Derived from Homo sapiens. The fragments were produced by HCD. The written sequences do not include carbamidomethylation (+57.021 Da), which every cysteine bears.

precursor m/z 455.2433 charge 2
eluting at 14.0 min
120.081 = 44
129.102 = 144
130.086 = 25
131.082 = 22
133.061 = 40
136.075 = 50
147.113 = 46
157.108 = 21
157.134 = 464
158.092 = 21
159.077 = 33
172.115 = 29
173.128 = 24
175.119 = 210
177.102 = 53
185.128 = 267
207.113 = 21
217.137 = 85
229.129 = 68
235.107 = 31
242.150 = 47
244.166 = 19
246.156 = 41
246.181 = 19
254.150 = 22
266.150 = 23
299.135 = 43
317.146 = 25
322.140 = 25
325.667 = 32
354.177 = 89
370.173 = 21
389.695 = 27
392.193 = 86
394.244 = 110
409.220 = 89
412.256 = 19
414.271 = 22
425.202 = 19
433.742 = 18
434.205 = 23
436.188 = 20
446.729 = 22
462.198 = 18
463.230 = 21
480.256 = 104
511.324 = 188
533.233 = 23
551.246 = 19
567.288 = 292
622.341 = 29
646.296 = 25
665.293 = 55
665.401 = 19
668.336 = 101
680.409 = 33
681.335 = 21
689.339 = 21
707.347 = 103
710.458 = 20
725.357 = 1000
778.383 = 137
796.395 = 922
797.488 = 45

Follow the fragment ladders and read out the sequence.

Given a precursor m/z of 455.2433 and a charge of 2+, the neutral mass equals 908.472 Da.

Reading the y ions from the C-terminus, with water plus a proton (19.018) as the start:
y1 175.119: +156.101 = R
y2 246.156: +71.037 = A
y3 409.220: +163.064 = Y
y4 480.256: +71.036 = A
y5 567.288: +87.032 = S
y6 668.336: +101.048 = T
y7 725.357: +57.021 = G
y8 796.395: +71.038 = A
The gap from the last y ion to the whole peptide (MH+) is 113.08, which corresponds to L/I

From a start of one proton (1.007), the b ions read from the N-terminal end:
b2 185.128: +184.121 = perhaps A + L/I (order unknown)
b3 242.150: +57.022 = G

The sequence assigned to this spectrum is IAGTSAYAR, and its computed mass is 908.472 Da. Telling L from I takes more than these masses.

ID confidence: high, 99%
Peak identities: int GT-CO at 131.082, immonium Y at 136.075, y1-H2O at 157.108, a2 at 157.134, y1-NH3 at 158.092, int GT at 159.077, y1 at 175.119, b2 at 185.128, int AY-CO at 207.113, y2-NH3 at 229.129, int AY at 235.107, b3 at 242.150, y2 at 246.156, int AGTS at 317.146, int SAY at 322.140, y6-H2O^2 at 325.667, y7-H2O^2 at 354.177, y8-H2O^2 at 389.695, y3-NH3 at 392.193, y3 at 409.220, precursor-NH3^2 at 446.729, y4-NH3 at 463.230, y4 at 480.256, y5 at 567.288, y6 at 668.336, y7-H2O at 707.347, y7 at 725.357, y8-H2O at 778.383, y8 at 796.395